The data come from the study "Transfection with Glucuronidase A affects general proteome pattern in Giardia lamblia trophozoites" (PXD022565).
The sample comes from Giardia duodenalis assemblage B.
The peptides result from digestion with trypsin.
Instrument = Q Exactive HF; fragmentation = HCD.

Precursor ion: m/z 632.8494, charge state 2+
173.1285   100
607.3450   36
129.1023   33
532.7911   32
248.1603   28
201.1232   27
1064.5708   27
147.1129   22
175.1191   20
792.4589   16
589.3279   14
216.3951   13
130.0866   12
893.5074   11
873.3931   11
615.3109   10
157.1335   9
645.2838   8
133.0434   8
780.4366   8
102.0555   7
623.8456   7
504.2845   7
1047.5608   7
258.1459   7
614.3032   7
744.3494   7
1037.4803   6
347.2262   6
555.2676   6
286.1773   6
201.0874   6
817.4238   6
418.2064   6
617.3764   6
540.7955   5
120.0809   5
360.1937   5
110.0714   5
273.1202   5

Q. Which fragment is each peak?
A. 173.1285 a2; 607.3450 y5; 129.1023 y1-H2O; 532.7911 y10²⁺; 248.1603 y2; 201.1232 b2; 1064.5708 y10; 147.1129 y1; 792.4589 y7; 589.3279 y11²⁺; 130.0866 y1-NH3; 893.5074 y8; 623.8456 precursor-H2O²⁺; 504.2845 y9²⁺; 258.1459 b3; 347.2262 y3; 360.1937 int(PYV); 273.1202 int(GNT)

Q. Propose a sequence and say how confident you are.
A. SIGNTGKPYVTK
Confidence: 99%
Close rivals: none in contention

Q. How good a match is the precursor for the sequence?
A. Against the calculated m/z of 632.8484, the error is +1.5 ppm.

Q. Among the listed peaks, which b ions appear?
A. b2 and b3.

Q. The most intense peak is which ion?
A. m/z 173.1285 = a2; the first 2 residues (SI), charge 1+, minus CO.